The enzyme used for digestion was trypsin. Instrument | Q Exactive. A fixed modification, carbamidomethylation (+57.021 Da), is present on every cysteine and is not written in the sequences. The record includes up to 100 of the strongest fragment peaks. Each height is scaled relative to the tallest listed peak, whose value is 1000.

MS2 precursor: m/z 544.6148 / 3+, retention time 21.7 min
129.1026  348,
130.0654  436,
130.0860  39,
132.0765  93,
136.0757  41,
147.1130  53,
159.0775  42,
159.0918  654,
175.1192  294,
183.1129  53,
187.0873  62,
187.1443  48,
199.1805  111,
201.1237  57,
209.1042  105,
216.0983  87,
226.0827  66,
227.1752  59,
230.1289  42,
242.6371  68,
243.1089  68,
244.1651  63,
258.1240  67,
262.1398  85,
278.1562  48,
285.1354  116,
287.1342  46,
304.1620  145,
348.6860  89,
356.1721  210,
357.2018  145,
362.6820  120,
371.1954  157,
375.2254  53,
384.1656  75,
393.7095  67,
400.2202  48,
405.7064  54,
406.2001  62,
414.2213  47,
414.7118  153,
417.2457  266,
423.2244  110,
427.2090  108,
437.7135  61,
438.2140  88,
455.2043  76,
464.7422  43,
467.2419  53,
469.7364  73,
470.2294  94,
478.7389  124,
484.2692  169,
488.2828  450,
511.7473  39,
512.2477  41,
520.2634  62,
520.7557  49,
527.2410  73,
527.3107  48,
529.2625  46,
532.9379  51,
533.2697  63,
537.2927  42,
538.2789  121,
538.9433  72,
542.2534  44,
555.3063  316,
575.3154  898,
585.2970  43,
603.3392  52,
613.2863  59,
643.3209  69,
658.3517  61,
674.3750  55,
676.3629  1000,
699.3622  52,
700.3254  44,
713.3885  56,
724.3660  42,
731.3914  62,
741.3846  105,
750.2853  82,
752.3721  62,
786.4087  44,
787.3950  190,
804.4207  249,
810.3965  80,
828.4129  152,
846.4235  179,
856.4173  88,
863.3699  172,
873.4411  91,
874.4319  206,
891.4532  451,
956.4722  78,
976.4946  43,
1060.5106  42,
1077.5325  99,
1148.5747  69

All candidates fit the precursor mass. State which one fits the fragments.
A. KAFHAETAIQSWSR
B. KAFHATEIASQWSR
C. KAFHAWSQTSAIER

(C)

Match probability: 0.99
Peaks accounted for:
y1	175.12
y2	304.16
y3	417.25
y4	488.28
y5	575.32
y6	676.36
y7	804.42
y8	891.45
y9	1077.53
y10	1148.57
y11 2+	643.32
y13 2+	752.37
b4	484.27
b4 2+	242.64
b5	555.31
b5 2+	278.16
b6	741.38
b6 2+	371.20
b7	828.41
b7 2+	414.71
b8	956.47
b8 2+	478.74
b9 2+	529.26
y2-NH3	287.13
y3-NH3	400.22
y6-H2O	658.35
y7-H2O	786.41
y7-NH3	787.40
y7-H2O 2+	393.71
y8-H2O	873.44
y8-NH3	874.43
y8-NH3 2+	437.71
y9-NH3	1060.51
b2-NH3	183.11
b4-NH3	467.24
b5-H2O	537.29
b5-NH3	538.28
b6-NH3 2+	362.68
b7-H2O 2+	405.71
b7-NH3 2+	406.20
b8-H2O 2+	469.74
b8-NH3 2+	470.23
b9-H2O 2+	520.26
b9-NH3 2+	520.76
a5	527.31
a6	713.39
precursor-NH3 3+	538.94
internal SA	159.08
internal HA	209.10
internal SQ	216.10
internal AW-CO	230.13
internal AW	258.12
internal FH	285.14
internal AFH	356.17
internal AFHA	427.21
internal FHAW	542.25
W immonium	159.09